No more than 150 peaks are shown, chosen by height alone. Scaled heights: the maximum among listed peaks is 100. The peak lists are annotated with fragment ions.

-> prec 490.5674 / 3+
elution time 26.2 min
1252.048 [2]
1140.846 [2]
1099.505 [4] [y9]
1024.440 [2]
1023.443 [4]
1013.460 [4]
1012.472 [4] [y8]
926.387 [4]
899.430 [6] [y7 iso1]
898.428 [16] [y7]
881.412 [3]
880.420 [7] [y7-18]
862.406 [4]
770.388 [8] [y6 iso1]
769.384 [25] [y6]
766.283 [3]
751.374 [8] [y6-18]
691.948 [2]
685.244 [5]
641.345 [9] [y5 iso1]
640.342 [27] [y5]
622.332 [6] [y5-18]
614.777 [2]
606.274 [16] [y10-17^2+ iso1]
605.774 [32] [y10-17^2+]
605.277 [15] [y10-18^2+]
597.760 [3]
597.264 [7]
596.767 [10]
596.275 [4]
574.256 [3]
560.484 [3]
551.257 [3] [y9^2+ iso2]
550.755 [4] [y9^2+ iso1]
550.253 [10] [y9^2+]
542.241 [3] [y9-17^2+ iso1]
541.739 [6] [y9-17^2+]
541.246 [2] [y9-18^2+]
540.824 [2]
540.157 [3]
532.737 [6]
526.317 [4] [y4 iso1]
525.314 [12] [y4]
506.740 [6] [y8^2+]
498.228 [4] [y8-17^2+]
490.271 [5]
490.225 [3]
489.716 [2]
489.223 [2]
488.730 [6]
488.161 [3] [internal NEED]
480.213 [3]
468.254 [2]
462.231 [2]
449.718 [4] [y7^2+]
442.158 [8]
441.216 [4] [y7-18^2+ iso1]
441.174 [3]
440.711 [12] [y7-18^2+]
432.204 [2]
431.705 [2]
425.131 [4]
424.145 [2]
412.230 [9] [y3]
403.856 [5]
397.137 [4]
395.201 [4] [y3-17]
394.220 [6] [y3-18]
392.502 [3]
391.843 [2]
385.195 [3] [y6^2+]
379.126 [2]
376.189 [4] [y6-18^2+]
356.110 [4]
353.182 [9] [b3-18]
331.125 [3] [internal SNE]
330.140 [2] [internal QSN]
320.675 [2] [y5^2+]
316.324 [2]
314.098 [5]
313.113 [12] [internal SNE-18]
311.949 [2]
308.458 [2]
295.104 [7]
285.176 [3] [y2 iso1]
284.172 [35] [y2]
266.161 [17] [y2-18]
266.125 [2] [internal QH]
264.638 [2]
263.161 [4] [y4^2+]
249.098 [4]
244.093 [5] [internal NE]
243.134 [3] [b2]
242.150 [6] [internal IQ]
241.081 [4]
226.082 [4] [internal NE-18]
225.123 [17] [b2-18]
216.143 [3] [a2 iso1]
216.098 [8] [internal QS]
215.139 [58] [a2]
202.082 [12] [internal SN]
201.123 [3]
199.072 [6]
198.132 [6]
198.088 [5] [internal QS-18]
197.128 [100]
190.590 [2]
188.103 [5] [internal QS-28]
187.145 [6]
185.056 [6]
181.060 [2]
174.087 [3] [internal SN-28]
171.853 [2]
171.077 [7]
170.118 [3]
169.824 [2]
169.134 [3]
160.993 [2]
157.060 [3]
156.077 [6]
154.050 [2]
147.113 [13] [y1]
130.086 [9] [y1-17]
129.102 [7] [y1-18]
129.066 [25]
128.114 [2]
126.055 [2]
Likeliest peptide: EIQSNEEDLQHK (confidence 99%)
Chemical formula: C60H96N18O25
Calculated monoisotopic mass: 1468.6794 Da
Precursor mass error: +0.7 ppm
Matched intensity: 59%
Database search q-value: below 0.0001
Source protein: Structural maintenance of chromosomes protein (LOC113502179, A0A7E5WFC3)
Residues: 246-257
Residues the ladder does not order: E1-I2

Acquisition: The sample was obtained from Trichoplusia ni. Conditions of this sample: strain: High Five cells; material: purified recombinant human UBR4/KCMF1/CALM1 complex with copurified insect proteins; extract: HisTrap affinity and size-exclusion purification. The sample was digested using trypsin. Which instrument and fragmentation? Orbitrap Exploris 480 and HCD.